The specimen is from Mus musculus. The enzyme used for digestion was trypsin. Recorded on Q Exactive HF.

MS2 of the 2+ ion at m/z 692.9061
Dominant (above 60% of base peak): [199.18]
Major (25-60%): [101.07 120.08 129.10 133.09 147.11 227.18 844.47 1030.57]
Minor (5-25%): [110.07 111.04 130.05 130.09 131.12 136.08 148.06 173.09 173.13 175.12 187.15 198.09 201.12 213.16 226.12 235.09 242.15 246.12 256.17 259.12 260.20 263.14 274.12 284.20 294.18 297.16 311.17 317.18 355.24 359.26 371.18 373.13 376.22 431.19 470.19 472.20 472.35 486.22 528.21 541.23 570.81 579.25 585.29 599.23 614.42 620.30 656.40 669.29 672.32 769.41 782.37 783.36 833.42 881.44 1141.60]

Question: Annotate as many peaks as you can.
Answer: 147.11 = y1 +K | 260.20 = y2 +I | 359.26 = y3 +V | 472.35 = y4 +I | 614.42 = y6 +AA | 844.47 = y8 +DD | 1030.57 = y10 +SV | 227.18 = b2 +IL | 355.24 = b3 +Q | 129.10 = y1-H2O | 130.09 = y1-NH3 | 1141.60 = y11-NH3 | 570.81 = y11-H2O 2+ | 199.18 = a2 | 256.17 = internal AAI | 284.20 = internal AIV | 373.13 = internal DDAA | 101.07 = Imm-Q

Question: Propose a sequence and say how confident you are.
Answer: ILQSVDDAAIVIK - 0.99

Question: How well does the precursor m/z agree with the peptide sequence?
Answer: The theoretical value, m/z 692.9059, yields a relative error of +0.2 ppm.

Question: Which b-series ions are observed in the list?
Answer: b2 and b3.